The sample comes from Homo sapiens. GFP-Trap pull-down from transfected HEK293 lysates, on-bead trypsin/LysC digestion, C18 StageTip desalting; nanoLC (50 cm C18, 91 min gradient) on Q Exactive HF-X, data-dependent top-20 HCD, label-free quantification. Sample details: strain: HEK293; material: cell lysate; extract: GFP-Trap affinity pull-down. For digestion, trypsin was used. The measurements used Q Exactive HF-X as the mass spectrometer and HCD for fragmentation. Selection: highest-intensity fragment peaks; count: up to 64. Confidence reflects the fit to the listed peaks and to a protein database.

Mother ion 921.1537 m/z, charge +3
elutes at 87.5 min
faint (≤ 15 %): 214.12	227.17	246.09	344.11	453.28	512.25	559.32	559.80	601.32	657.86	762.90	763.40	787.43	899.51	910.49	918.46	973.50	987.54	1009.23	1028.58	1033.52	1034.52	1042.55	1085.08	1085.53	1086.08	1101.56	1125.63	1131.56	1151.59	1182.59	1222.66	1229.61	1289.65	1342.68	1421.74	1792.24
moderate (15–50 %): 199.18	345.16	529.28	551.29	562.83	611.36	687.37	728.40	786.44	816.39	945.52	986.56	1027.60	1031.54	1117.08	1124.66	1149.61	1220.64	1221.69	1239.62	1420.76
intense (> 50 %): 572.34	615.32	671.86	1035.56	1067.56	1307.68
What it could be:
- LAVNMVPFPRLHFFM[Oxidation]PGFAPLTSR - good, 90%
Modifications: oxidation on M15
Cleavages seen: 6 of 23
Neutral mass: 2760.439 Da
Order taken from the database: L1-N4, P7-R10, L11-F13, F14-M15, P16-R24
Marked peaks: 945.52 y9, 1239.62 y11, 1067.56 y18^2+, 1117.08 y19^2+, 1182.59 y20^2+, 529.28 b5, 1125.63 b10, 1035.56 y18-CH4SO^2+, 1085.08 y19-CH4SO^2+, 512.25 b5-NH3, 1221.69 b11-NH3